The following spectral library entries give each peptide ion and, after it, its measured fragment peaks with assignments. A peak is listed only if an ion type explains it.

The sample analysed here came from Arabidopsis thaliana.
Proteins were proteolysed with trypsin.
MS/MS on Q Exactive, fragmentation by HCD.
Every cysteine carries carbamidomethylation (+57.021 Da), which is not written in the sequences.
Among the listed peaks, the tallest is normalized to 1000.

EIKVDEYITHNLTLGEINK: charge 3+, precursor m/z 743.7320
* 215.139 (I=166) a2
* 261.156 (I=134) y2
* 374.241 (I=83) y3
* 560.303 (I=76) y5
* 569.814 (I=74) y10 2+
* 620.336 (I=84) y11 2+
* 662.828 (I=125) b11-H2O 2+
* 663.023 (I=153) y17 3+
* 671.837 (I=75) b11 2+
* 719.375 (I=138) b12-H2O 2+
* 737.727 (I=1000) precursor-H2O 3+
* 774.438 (I=94) y7
* 877.444 (I=70) b7
* 880.454 (I=69) y15 2+
* 880.948 (I=98) y15 2+ isotope
* 929.984 (I=175) y16 2+
* 930.485 (I=224) y16 2+ isotope
* 994.034 (I=118) y17 2+
* 1001.568 (I=82) y9
* 1002.569 (I=90) y9 isotope
Confidence: 99%